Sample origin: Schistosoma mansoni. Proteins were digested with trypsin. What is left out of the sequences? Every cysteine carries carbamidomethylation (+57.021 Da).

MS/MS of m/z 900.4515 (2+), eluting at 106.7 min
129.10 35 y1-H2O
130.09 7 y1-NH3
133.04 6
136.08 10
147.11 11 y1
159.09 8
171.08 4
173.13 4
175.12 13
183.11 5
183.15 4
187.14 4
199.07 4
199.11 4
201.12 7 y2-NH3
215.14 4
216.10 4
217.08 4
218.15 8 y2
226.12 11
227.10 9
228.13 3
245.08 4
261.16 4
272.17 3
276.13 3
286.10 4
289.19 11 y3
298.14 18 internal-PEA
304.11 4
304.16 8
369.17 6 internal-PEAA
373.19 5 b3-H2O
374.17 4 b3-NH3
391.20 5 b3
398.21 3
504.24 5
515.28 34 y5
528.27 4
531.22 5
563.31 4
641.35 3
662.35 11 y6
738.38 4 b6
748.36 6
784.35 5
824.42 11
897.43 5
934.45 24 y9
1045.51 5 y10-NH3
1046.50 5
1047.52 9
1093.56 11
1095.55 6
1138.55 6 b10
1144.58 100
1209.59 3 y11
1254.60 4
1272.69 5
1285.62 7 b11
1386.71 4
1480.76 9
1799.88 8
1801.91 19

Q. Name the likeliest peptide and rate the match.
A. KFDSLFQSGQFPEAAK
ID confidence: 99%

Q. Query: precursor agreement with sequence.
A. Referenced to the computed m/z of 900.4518, the error is -0.3 ppm.

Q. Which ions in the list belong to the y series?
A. y1, y2, y3, y5, y6, y9 and y11.

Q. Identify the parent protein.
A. Clathrin heavy chain (A0A3Q0KQD5), residues 368 to 383.